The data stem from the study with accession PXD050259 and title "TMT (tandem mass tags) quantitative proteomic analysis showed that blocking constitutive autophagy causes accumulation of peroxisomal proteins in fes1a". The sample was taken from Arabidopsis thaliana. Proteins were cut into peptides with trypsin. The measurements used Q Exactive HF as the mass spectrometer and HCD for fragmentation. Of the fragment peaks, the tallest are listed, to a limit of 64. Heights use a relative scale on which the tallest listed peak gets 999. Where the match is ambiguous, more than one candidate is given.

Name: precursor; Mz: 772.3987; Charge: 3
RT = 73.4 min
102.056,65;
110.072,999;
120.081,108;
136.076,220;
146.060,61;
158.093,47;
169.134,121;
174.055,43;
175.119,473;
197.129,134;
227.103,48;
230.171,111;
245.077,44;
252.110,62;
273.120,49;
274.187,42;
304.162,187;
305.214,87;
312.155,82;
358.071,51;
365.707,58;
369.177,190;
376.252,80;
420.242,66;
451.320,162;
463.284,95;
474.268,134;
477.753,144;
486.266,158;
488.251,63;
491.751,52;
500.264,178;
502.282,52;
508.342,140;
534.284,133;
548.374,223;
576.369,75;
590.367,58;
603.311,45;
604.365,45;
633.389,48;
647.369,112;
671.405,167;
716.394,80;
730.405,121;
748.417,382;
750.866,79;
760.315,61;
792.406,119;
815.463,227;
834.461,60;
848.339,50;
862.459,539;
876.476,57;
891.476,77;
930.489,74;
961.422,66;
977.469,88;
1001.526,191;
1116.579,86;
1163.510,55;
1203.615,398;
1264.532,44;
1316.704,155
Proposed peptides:
1. (+304.21)-ASIGDNHLSDADVLEAIDR (confidence 99%)
Share of listed intensity explained: 52% | Cleavages seen: 14 of 18 | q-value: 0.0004 | From protein: Putative 3'(2'),5'-bisphosphate nucleotidase, mitochondrial (At4g05090, Q9M0Y6) | Location: 137-155 | Measured neutral mass: 2314.174 Da | Order not fixed by the main ion series: L8-D10, A16-D18
Matched peaks:
102.056,65 [imm E];
110.072,999 [imm H];
120.081,108 [unassigned];
136.076,220 [unassigned];
146.060,61 [unassigned];
158.093,47 [y_1-NH3];
169.134,121 [unassigned];
174.055,43 [unassigned];
175.119,473 [y_1];
197.129,134 [unassigned];
227.103,48 [unassigned];
230.171,111 [unassigned];
245.077,44 [unassigned];
252.110,62 [internal-NH];
273.120,49 [y_2-NH3];
274.187,42 [unassigned];
304.162,187 [unassigned];
305.214,87 [tag ion];
312.155,82 [unassigned];
358.071,51 [unassigned];
365.707,58 [unassigned];
369.177,190 [unassigned];
376.252,80 [b_1];
420.242,66 [unassigned];
451.320,162 [unassigned];
463.284,95 [b_2];
474.268,134 [y_4];
477.753,144 [unassigned];
486.266,158 [unassigned];
488.251,63 [unassigned];
491.751,52 [b_7-NH3++];
500.264,178 [b_7++];
502.282,52 [unassigned];
508.342,140 [unassigned];
534.284,133 [unassigned];
548.374,223 [a_3];
576.369,75 [b_3];
590.367,58 [unassigned];
603.311,45 [y_5];
604.365,45 [unassigned];
633.389,48 [b_4];
647.369,112 [unassigned];
671.405,167 [unassigned];
716.394,80 [y_6];
730.405,121 [b_5-H2O];
748.417,382 [b_5];
750.866,79 [b_12++];
760.315,61 [unassigned];
792.406,119 [unassigned];
815.463,227 [y_7];
834.461,60 [a_6];
848.339,50 [unassigned];
862.459,539 [b_6];
876.476,57 [unassigned];
891.476,77 [unassigned];
930.489,74 [y_8];
961.422,66 [unassigned];
977.469,88 [unassigned];
1001.526,191 [y_9];
1116.579,86 [unassigned];
1163.510,55 [unassigned];
1203.615,398 [unassigned];
1264.532,44 [unassigned];
1316.704,155 [unassigned]